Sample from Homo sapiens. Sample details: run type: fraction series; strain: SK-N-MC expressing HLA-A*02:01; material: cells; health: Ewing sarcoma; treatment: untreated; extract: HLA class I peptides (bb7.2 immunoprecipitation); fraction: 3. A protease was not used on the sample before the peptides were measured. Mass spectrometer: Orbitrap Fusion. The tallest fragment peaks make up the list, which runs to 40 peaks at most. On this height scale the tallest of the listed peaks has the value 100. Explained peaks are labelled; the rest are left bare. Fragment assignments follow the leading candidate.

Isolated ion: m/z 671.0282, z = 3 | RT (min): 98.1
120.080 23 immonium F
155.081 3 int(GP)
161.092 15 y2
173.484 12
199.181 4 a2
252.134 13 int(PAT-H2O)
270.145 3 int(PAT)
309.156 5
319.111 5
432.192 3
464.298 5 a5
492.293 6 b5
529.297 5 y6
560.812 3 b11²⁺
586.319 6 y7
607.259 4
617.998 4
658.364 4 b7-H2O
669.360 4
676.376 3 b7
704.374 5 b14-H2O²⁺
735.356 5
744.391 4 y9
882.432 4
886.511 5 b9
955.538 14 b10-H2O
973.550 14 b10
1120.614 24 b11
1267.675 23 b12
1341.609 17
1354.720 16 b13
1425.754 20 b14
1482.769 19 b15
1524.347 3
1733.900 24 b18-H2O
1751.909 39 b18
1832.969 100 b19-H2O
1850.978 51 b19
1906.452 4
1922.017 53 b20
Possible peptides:
- LLGAHPSPLSFFSAGPATVAA: 99%
Modified residues: none
Molecular formula: C94H143N23O26
Calculated mass: 2010.0575 Da
Error: +2.6 ppm
Bond coverage: 12 of 20
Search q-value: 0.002
Protein match: Transmembrane protein 87A (TMEM87A, Q8NBN3)
Organism: Homo sapiens
Precursor neutral mass: 2010.063 Da
Order taken from the database: L1-H5, P6-S7, P8-L9, P16-T18